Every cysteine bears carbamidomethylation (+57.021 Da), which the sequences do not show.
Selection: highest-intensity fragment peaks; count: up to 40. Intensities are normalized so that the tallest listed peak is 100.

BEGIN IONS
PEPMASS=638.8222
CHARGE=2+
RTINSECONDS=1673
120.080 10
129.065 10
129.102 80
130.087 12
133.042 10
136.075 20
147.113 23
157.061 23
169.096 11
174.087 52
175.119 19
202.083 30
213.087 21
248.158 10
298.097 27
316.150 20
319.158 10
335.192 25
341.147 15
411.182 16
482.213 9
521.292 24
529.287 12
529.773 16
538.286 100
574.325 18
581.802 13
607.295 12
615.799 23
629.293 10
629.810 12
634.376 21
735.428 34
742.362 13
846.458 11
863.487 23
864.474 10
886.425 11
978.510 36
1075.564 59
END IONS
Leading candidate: NSPDQTLSVSTK
Posterior probability: 99%
PTMs: none
Protein: Complement component C8 gamma chain (CO8G, E6ZIH6)
Protein positions: 80-91
Species: Dicentrarchus labrax
Order taken from the database: S8-V9
Annotated peaks: 129.10 [y1-H2O], 130.09 [y1-NH3], 147.11 [y1], 174.09 [a2], 202.08 [b2], 213.09 [int PD], 248.16 [y2], 335.19 [y3], 341.15 [int PDQ], 521.29 [y5], 529.77 [y10-NH3^2+], 538.29 [y10^2+], 581.80 [y11^2+], 634.38 [y6], 735.43 [y7], 846.46 [y8-NH3], 863.49 [y8], 978.51 [y9], 1075.56 [y10]

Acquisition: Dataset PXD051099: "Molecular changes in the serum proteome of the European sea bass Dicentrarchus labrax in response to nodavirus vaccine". This one is from Dicentrarchus labrax. The sample: material: blood serum. The proteins underwent trypsin digestion. The instrument in this experiment was Orbitrap Exploris 480.